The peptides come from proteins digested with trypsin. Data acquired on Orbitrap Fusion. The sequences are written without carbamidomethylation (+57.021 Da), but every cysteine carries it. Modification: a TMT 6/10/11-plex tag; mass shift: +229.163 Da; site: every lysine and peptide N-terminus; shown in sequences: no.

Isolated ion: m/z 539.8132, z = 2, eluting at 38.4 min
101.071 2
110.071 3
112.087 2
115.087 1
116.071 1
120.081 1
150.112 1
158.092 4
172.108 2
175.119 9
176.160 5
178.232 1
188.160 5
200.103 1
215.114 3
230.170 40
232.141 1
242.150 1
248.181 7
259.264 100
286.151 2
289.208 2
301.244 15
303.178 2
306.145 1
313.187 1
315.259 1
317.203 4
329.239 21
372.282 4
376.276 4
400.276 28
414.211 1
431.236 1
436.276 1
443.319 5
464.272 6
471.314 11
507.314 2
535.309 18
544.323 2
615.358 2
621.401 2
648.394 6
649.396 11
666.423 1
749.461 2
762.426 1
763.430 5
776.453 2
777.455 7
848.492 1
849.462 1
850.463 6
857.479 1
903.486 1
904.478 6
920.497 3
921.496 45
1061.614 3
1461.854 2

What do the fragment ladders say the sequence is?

Neutral mass 1077.612 Da (precursor m/z 539.8132, 2+).

y series, read from the C-terminus, beginning at water plus a proton (19.018):
y1 175.119: +156.101 = R
y2 232.141: +57.022 = G
y3 303.178: +71.037 = A
y4 431.236: +128.058 = Q
y5 544.323: +113.087 = L/I
y6 615.358: +71.035 = A
y7 762.426: +147.068 = F
The gap from the last y ion to the whole peptide (MH+) is 316.19, which corresponds to S with the terminal +229.16

The b ions, taken from the N-terminus, build up from a proton (1.007):
b1 317.203: +316.196 = S with the terminal +229.16
b2 464.272: +147.069 = F
b3 535.309: +71.037 = A
b4 648.394: +113.085 = L/I
b5 776.453: +128.059 = Q
Gap between the last b ion and the whole peptide (MH+, less water): 284.16 = perhaps Q + R (order unknown)

The spectrum is assigned to SFAIQAGR, calculated mass 1077.613 Da. Telling L from I takes more than these masses.

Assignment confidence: very high
Annotated peaks:
* 230.170 = intact tag
* 535.309 = b3
* 175.119 = y1
* 464.272 = b2
* 648.394 = b4
* 158.092 = y1-NH3
* 317.203 = b1
* 215.114 = y2-NH3
* 507.314 = a3
* 101.071 = imm Q
* 289.208 = a1
* 615.358 = y6
* 286.151 = y3-NH3
* 776.453 = b5
* 544.323 = y5
* 303.178 = y3
* 112.087 = imm R-NH3
* 431.236 = y4
* 120.081 = imm F
* 762.426 = y7
* 232.141 = y2
* 414.211 = y4-NH3
* 436.276 = a2